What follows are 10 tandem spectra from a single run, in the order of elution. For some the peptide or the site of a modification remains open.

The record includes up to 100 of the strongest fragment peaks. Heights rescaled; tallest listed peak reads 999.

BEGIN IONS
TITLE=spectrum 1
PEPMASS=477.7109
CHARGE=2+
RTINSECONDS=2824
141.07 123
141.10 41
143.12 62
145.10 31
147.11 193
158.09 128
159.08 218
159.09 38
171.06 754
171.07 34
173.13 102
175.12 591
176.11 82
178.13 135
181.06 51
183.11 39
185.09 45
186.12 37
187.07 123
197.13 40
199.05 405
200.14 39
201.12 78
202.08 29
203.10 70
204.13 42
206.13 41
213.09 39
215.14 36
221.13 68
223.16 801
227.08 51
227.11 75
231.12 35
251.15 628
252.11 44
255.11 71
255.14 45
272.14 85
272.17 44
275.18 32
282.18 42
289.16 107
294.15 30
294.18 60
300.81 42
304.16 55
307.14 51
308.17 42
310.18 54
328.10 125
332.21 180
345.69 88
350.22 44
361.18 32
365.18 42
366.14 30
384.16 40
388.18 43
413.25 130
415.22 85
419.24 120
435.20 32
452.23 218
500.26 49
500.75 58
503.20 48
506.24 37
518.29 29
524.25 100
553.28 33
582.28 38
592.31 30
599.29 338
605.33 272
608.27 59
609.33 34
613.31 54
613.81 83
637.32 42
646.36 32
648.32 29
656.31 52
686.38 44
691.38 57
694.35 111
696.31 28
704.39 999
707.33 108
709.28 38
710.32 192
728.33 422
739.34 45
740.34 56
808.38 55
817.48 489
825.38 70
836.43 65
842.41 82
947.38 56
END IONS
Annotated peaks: no assignments
Sequence: unassigned

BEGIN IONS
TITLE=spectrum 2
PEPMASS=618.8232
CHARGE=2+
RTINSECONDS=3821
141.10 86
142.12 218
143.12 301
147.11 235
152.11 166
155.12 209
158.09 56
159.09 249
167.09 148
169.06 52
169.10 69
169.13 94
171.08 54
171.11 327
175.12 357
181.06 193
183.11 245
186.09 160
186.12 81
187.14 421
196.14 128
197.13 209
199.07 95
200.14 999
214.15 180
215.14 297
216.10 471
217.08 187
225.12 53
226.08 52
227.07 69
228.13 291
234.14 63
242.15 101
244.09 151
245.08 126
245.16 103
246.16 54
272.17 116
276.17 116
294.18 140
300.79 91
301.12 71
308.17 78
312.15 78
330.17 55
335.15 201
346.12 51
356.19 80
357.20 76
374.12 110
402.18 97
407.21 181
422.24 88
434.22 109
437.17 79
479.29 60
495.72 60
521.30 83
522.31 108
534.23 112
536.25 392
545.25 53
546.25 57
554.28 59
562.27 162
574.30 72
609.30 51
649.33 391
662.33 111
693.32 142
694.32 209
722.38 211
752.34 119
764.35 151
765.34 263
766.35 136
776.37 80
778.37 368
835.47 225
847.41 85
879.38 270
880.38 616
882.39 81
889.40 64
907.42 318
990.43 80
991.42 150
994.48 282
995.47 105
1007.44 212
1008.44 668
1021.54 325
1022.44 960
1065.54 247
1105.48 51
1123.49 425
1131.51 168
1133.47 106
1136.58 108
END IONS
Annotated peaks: 147.11 = y1, 159.09 = immonium W, 199.07 = b2-NH3, 216.10 = b2, 294.18 = y2, 402.18 = b3, 479.29 = y3, 722.38 = y5, 835.47 = y6, 1021.54 = y7
Sequence: SQWLNEK(cam)FK - possible

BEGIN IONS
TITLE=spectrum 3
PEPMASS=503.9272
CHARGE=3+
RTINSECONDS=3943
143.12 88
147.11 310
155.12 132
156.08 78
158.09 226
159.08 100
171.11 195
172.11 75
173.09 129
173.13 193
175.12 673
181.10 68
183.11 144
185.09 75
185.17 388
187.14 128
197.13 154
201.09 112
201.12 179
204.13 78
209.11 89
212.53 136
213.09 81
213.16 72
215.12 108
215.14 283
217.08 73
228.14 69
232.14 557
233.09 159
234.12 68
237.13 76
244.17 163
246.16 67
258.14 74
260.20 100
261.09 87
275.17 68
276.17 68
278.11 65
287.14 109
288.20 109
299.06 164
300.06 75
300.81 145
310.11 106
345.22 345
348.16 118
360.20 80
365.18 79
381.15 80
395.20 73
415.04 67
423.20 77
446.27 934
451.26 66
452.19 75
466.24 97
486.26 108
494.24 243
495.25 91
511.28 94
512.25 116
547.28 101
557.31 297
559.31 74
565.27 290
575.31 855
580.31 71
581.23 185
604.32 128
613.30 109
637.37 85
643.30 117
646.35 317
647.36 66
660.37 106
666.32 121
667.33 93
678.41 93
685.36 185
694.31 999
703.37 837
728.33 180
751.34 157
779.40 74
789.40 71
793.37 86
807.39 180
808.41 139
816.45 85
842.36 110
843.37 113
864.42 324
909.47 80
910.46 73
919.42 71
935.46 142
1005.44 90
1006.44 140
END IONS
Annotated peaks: 143.12 = a2, 158.09 = y1-NH3, 171.11 = b2, 173.09 = internal-AE-CO, 175.12 = y1, 187.14 = internal-TI-CO, 197.13 = internal-TI-H2O, 201.09 = internal-AE, 209.11 = internal-HA, 215.12 = y2-NH3, 215.14 = internal-TI, 232.14 = y2, 258.14 = a3, 310.11 = internal-GN(deam)H, 345.22 = y3, 395.20 = b8-H2O(2+), 423.20 = b4, 446.27 = y4, 466.24 = a5, 494.24 = b5, 557.31 = y5-H2O, 565.27 = b6, 575.31 = y5, 646.35 = y6, 666.32 = a7, 685.36 = y7-H2O, 694.31 = b7, 703.37 = y7, 779.40 = a8, 789.40 = b8-H2O, 807.39 = b8, 816.45 = y8, 864.42 = b9, 935.46 = b10
Sequence: IGN(deam)HAAEIGAETIGR - probable
Molecular formula: C63H104N20O23 | Calculated mass: 1508.7583 Da | Precursor mass error: +1.0 ppm | Cleavages seen: 12 of 14 | Order not fixed by the main ion series: I1-G2, N3-H4

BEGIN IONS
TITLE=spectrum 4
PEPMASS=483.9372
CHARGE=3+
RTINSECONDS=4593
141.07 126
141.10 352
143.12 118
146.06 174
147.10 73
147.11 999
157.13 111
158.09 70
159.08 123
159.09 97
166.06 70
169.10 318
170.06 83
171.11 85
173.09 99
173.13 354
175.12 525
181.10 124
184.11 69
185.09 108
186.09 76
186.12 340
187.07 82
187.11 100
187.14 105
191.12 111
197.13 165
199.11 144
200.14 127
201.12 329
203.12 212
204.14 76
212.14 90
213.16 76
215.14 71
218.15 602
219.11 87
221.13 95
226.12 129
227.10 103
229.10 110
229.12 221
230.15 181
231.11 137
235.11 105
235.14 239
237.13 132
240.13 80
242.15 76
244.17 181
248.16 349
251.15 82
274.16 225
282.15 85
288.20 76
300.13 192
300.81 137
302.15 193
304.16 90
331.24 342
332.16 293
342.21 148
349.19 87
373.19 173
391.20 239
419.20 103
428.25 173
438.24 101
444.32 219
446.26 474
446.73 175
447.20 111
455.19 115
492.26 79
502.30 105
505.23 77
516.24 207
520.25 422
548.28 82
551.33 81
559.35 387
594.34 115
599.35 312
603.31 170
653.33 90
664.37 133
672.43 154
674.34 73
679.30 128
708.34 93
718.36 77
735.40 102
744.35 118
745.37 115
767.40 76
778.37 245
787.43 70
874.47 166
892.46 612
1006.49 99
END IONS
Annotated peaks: 147.11 = y1, 200.14 = y2-H2O, 201.12 = y2-NH3, 218.15 = y2, 235.14 = a2, 331.24 = y3, 342.21 = internal-LDI, 444.32 = y4, 516.24 = internal-K(cam)QSD, 559.35 = y5, 594.34 = y10(2+), 672.43 = y6, 778.37 = b6, 1006.49 = b8
Sequence: VYK(cam)QSDLDILAK - likely / (cam)-VYKQSDLDILAK - unlikely
The fragments leave the site open.

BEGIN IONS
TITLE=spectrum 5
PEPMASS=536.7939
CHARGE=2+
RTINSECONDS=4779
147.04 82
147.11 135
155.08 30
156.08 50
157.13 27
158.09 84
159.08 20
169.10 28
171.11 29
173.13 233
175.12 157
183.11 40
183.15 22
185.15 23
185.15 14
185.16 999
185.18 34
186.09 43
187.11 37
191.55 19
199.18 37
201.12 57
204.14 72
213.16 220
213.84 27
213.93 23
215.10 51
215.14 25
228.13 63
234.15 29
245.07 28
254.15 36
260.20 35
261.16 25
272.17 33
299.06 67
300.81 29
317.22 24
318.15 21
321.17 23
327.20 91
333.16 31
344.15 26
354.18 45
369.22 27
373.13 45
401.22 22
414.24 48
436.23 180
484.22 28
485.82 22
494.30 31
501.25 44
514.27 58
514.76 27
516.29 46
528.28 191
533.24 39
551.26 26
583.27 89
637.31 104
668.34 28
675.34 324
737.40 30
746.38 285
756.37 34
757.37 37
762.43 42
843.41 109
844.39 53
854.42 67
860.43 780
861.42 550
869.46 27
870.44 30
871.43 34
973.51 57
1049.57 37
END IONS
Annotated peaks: 147.11 = y1, 158.09 = internal-NA-CO, 171.11 = internal-GL, 185.16 = a2, 186.09 = internal-NA, 213.16 = b2, 228.13 = internal-IN, 260.20 = y2, 317.22 = y3, 327.20 = b3, 333.16 = internal-NAF, 414.24 = y4, 528.28 = y5, 675.34 = y6, 746.38 = y7, 756.37 = b7, 843.41 = y8-NH3, 860.43 = y8, 973.51 = y9
Sequence: VINAFND(-h2o)GLK - probable
Molecular formula: C49H77N13O14 | Calculated mass: 1071.5713 Da | Precursor mass error: +1.8 ppm | Cleavages seen: 9 of 9 | Order not fixed by the main ion series: none

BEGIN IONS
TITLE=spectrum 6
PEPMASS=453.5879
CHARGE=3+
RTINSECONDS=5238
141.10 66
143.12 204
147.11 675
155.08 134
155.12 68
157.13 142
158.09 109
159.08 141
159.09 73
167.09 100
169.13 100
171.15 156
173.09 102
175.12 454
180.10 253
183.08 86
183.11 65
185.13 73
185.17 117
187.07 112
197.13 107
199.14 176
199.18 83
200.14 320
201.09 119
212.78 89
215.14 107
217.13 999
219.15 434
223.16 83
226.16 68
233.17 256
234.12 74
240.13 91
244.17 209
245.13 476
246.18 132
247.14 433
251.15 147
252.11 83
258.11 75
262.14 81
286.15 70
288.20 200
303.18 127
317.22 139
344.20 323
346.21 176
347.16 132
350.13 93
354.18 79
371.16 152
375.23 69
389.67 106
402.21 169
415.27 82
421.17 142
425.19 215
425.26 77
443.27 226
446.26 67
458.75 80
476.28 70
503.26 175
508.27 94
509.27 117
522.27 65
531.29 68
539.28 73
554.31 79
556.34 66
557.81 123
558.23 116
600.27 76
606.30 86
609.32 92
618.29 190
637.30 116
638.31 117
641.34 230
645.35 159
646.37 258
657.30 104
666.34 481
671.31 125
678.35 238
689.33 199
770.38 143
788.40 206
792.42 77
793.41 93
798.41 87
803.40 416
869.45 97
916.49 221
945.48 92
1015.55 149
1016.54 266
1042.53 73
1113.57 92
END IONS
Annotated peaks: 147.11 = y1, 217.13 = a2, 245.13 = b2, 246.18 = y2, 317.22 = y3, 344.20 = b3, 346.21 = internal-FVV, 350.13 = internal-GYE, 402.21 = y7(2+), 415.27 = a4, 421.17 = internal-GYEA, 425.26 = b4-H2O, 443.27 = b4, 446.26 = y4, 458.75 = y8(2+), 556.34 = b5, 557.81 = y10(2+), 609.32 = y5, 666.34 = y6, 803.40 = y7, 916.49 = y8, 1015.55 = y9, 1042.53 = b9, 1113.57 = b10
Sequence: PFVVLHGYEAVK - confident
Molecular formula: C66H99N15O16 | Calculated mass: 1357.7394 Da | Precursor mass error: +1.8 ppm | Cleavages seen: 10 of 11 | Order not fixed by the main ion series: P1-F2

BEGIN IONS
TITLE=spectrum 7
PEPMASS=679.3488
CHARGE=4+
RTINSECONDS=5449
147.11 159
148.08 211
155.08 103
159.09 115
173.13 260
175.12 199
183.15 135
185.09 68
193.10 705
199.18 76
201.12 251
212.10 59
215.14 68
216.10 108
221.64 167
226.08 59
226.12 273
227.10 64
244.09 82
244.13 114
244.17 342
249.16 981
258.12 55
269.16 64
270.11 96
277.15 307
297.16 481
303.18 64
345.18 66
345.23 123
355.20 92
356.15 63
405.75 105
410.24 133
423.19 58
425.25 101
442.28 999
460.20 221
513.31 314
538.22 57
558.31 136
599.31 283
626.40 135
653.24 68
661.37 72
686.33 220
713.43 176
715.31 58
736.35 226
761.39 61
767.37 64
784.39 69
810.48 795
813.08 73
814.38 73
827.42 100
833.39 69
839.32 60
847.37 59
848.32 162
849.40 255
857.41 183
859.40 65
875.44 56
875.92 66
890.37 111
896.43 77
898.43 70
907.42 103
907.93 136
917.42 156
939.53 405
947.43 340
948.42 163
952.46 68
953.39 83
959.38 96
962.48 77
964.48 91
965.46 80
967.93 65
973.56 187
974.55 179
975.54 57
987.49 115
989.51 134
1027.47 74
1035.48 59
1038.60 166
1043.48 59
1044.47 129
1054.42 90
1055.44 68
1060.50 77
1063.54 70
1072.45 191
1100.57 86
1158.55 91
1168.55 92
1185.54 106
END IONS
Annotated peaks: 175.12 = y1, 221.64 = y4(2+), 226.12 = internal-APG, 249.16 = a2, 277.15 = b2, 345.23 = y3, 405.75 = y8(2+), 425.25 = y4-NH3, 442.28 = y4, 460.20 = internal-TDKD, 513.31 = y5, 626.40 = y6, 713.43 = y7, 736.35 = b6, 761.39 = y14-H2O(2+), 810.48 = y8, 813.08 = y22(3+), 827.42 = y15(2+), 939.53 = y9, 989.51 = y18(2+), 1035.48 = b18-H2O(2+), 1038.60 = y10
Sequence: YLTDKDPNLNEEDKVEPSLAPGIR via the M+1 peak - confident
Molecular formula: C118H189N31O42 | Calculated mass: 2712.3606 Da | Cleavages seen: 12 of 23 | Order not fixed by the main ion series: Y1-L2, T3-D6, P7-L9, N10-K14, G22-I23

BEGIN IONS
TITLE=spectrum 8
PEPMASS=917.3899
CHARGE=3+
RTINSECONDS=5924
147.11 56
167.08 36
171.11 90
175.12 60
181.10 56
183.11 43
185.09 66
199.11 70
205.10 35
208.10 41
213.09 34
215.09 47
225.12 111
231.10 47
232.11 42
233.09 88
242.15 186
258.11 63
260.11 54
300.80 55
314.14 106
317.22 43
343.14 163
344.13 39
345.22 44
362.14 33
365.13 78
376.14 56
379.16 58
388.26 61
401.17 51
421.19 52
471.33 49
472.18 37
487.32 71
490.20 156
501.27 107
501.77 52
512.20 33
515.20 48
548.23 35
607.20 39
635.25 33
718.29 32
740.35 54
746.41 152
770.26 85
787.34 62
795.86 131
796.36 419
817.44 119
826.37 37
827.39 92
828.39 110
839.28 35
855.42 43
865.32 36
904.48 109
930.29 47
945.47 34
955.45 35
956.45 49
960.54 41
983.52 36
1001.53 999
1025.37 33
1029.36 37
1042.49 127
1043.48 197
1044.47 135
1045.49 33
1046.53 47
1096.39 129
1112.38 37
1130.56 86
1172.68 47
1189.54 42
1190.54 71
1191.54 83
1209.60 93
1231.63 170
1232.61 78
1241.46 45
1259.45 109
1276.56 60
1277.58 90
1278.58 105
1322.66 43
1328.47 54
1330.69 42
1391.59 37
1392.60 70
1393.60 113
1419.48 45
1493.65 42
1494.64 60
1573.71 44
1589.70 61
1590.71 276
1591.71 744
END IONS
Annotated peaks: 147.11 = y1, 205.10 = a2, 215.09 = b2-H2O, 233.09 = b2, 242.15 = internal-AGI, 314.14 = internal-EPS, 317.22 = y3, 344.13 = b3-H2O, 362.14 = b3, 376.14 = internal-PMM(ox), 388.26 = y4, 472.18 = b4-H2O, 487.32 = y5, 490.20 = b4, 501.27 = y11(2+), 607.20 = internal-PMM(ox)C(cam)A, 718.29 = b6, 746.41 = y8, 770.26 = internal-PMM(ox)C(cam)AY, 817.44 = y9, 827.39 = y16(2+), 865.32 = b7, 904.48 = y10, 983.52 = y11-H2O, 1001.53 = y11, 1096.39 = b9, 1130.56 = y12, 1231.63 = y13, 1241.46 = b10-H2O, 1259.45 = b10, 1330.69 = y14, 1419.48 = b11
Sequence: MTEQPMM(ox)C(cam)AYC(cam)VTEPSAGSDVAGIK via the M+1 peak - probable / MTEQPM(ox)MC(cam)AYC(cam)VTEPSAGSDVAGIK via the M+1 peak - unlikely
The fragments leave the site open.
Molecular formula: C112H181N29O41S5 | Calculated mass: 2748.1573 Da | Cleavages seen: 18 of 24 | Order not fixed by the main ion series: M1-T2, P5-M6, C8-A9, G18-D20, G23-I24

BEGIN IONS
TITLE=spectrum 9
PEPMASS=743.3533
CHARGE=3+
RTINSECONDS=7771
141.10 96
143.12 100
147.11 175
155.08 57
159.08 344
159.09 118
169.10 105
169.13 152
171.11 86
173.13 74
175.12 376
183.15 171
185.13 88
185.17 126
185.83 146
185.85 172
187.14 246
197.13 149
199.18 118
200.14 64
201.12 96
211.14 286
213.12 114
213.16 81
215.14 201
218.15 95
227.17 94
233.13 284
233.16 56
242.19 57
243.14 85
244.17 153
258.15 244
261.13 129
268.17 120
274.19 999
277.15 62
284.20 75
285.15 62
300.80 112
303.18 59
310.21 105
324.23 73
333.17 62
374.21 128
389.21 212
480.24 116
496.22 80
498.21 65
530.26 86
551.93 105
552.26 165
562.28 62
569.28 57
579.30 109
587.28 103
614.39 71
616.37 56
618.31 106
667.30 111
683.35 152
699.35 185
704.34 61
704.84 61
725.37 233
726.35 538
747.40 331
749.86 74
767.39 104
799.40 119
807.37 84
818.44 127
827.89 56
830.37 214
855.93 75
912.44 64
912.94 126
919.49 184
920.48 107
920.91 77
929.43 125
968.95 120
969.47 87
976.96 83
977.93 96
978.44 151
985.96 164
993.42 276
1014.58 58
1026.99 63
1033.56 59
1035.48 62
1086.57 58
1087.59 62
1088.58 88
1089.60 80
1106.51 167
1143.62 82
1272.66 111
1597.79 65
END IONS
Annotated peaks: 159.08 = b2, 175.12 = y1, 258.15 = b3, 274.19 = y2, 284.20 = internal-AVL, 389.21 = y3, 496.22 = b9-H2O(2+), 618.31 = b11(2+), 667.30 = y5, 807.37 = y12(2+), 830.37 = y6, 920.91 = y14-NH3(2+), 929.43 = y14(2+), 976.96 = y15-H2O(2+), 977.93 = b16(2+), 978.44 = b16(2+)+i, 985.96 = y15(2+), 993.42 = y7, 1026.99 = y16-NH3(2+), 1035.48 = y16(2+), 1106.51 = y8
Sequence: SAVLEDDKLLLYYYDDVR, carrying a calcium ion in place of two protons (+37.947 Da) at an undetermined site - probable

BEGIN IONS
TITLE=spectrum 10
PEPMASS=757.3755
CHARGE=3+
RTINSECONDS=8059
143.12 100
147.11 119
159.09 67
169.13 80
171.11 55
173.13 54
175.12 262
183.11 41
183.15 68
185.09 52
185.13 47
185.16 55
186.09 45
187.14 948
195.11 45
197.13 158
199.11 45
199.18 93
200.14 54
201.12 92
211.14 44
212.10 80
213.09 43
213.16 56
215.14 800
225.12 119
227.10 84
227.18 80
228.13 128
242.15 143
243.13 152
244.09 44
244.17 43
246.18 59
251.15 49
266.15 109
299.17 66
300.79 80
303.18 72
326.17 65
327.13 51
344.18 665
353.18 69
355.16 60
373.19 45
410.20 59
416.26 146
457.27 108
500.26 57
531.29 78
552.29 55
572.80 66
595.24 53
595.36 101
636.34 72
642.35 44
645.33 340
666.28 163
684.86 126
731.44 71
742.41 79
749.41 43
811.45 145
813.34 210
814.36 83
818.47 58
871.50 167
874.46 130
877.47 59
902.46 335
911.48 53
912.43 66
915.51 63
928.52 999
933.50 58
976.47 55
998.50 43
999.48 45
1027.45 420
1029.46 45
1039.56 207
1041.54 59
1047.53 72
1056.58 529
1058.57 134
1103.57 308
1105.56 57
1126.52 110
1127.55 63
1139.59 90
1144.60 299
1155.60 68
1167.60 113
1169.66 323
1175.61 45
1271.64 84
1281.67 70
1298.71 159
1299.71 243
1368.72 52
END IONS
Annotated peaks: 147.11 = y1, 244.17 = y4(2+), 246.18 = y2, 572.80 = y10(2+), 595.24 = b5, 666.28 = b6, 731.44 = y6, 813.34 = b7, 818.47 = y7, 912.43 = b8, 915.51 = y8-H2O, 933.50 = y8, 1027.45 = b9, 1047.53 = y9, 1126.52 = b10, 1144.60 = y10
Sequence: DH(cam)GDLAFVDVPNDSPFQIVK - unlikely

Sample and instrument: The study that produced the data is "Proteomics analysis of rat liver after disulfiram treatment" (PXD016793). Biological source: Rattus norvegicus. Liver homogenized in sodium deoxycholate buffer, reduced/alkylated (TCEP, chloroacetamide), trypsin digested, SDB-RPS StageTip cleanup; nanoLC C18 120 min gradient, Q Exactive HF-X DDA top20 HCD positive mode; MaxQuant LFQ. Recorded for this sample: strain: Sprague-Dawley; material: liver; treatment: disulfiram; dose: 100 mg/kg body weight; medium: standard diet; time: 12 weeks. Digestion protease: trypsin. Frag. method: HCD.